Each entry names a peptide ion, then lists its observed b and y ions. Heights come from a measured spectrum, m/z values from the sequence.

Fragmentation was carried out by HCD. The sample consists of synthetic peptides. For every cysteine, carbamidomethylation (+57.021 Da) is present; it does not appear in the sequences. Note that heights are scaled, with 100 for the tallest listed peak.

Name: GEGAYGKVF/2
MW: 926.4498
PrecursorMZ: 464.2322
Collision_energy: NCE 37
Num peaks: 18
166.09 43 y(1)
187.07 100 b(2)
244.09 71 b(3)
265.15 16 y(2)
307.17 6 y(5)^2+
315.13 7 b(4)
332.16 2 b(7)^2+
342.69 1 y(6)^2+
381.69 1 b(8)^2+
393.25 12 y(3)
450.27 24 y(4)
478.19 1 b(5)
535.21 1 b(6)
613.33 9 y(5)
663.31 1 b(7)
684.37 1 y(6)
741.39 3 y(7)
762.38 2 b(8)

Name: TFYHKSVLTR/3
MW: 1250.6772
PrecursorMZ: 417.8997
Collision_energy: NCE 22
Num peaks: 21
175.12 1 y(1)
195.13 1 y(3)^2+
244.66 1 y(4)^2+
249.12 13 b(2)
276.17 3 y(2)
288.18 1 y(5)^2+
339.17 2 b(5)^2+
352.23 3 y(6)^2+
382.69 3 b(6)^2+
389.25 12 y(3)
420.76 18 y(7)^2+
432.22 5 b(7)^2+
488.32 4 y(4)
488.77 1 b(8)^2+
502.29 100 y(8)^2+
549.25 1 b(4)
575.35 11 y(5)
575.82 23 y(9)^2+
677.34 2 b(5)
703.45 9 y(6)
764.37 1 b(6)

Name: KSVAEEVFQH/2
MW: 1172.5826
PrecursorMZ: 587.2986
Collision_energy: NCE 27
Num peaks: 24
156.08 100 y(1)
216.13 9 b(2)
258.14 1 b(5)^2+
284.14 12 y(2)
315.20 8 b(3)
372.20 1 b(7)^2+
386.24 7 b(4)
430.20 1 y(7)^2+
431.20 19 y(3)
445.73 1 b(8)^2+
479.74 1 y(8)^2+
509.76 1 b(9)^2+
515.28 7 b(5)
523.25 1 y(9)^2+
530.27 10 y(4)
644.33 8 b(6)
659.31 11 y(5)
743.39 15 b(7)
788.36 12 y(6)
859.39 22 y(7)
890.46 13 b(8)
958.46 14 y(8)
1018.52 35 b(9)
1045.49 29 y(9)

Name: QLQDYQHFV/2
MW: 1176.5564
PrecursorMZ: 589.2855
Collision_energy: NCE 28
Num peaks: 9
242.15 36 b(2)
265.15 23 y(2)
402.21 66 y(3)
530.27 26 y(4)
530.75 31 b(8)^2+
693.34 38 y(5)
808.36 100 y(6)
936.42 41 y(7)
1049.51 19 y(8)